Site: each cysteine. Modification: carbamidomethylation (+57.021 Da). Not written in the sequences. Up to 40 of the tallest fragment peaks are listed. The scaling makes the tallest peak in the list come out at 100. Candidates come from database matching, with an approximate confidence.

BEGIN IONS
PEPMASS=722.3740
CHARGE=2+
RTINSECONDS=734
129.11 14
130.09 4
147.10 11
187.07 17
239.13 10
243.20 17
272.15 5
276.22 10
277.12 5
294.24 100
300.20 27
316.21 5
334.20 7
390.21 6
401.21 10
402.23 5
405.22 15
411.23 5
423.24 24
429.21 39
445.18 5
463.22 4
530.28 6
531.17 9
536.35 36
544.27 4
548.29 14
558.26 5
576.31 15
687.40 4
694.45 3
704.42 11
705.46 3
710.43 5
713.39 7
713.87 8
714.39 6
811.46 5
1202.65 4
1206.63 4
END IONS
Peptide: QLDYITHQNVGR - highly likely
Molecular formula: C62H98N20O20
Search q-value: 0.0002
Protein match: Chromosome segregation and condensation protein ScpB (Nmar_0521, A9A204)
Residues whose order the peaks leave open: Q1-L2, Y4-I5, H7-Q8, N9-R12
Peak annotations: {"445.18": "y4", "710.43": "y6", "811.46": "y7", "544.27": "y9++", "1202.65": "y10", "548.29": "b9-H2O++", "713.39": "p-H2O++"}

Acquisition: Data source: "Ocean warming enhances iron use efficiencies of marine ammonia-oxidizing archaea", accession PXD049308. The sample was prepared from Nitrosopumilus maritimus SCM1. Conditions of this sample: strain: SCM1; material: whole cells; medium: trace metal clean medium with 1 mM ammonia. Peptides were generated by digestion with trypsin. The spectra were recorded on Orbitrap Fusion. Low-resolution MS/MS; allow 0.5 m/z on fragment masses.